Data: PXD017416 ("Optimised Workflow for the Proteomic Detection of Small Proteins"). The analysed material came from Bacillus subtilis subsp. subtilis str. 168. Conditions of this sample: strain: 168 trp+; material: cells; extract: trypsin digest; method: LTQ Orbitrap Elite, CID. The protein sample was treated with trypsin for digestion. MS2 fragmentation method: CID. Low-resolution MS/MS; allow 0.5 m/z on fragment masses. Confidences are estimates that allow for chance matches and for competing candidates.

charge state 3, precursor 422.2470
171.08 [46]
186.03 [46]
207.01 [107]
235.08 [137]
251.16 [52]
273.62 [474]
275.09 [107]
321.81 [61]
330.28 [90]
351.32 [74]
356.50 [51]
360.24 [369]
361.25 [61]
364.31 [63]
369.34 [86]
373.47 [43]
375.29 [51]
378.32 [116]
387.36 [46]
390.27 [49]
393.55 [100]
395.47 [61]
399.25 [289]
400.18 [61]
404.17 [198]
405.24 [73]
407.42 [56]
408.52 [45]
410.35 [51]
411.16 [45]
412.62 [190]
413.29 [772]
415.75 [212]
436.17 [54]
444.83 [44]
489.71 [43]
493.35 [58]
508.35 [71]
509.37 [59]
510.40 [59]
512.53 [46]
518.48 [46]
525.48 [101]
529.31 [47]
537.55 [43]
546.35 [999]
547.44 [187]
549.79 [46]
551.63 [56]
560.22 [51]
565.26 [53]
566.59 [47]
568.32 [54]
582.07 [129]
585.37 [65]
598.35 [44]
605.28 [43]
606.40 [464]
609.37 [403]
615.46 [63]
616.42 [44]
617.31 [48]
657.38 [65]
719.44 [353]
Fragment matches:
m/z 378.32: y(4)
m/z 546.35: y(6) +PA
m/z 273.62: y(6)^2+
m/z 330.28: y(7)^2+ +L
m/z 251.16: b(2) +HI
m/z 364.31: b(3) +I
m/z 493.35: b(4) +E
m/z 606.40: b(5) +I
m/z 719.44: b(6) +L
m/z 360.24: b(6)^2+
m/z 547.44: y(6) 13C
Hits: {"HIIEILPASSGK": 0.99}
PTMs: none
Precursor mass error: +0.4 ppm
Residues the ladder does not order: H1-I2, P7-A8, S9-K12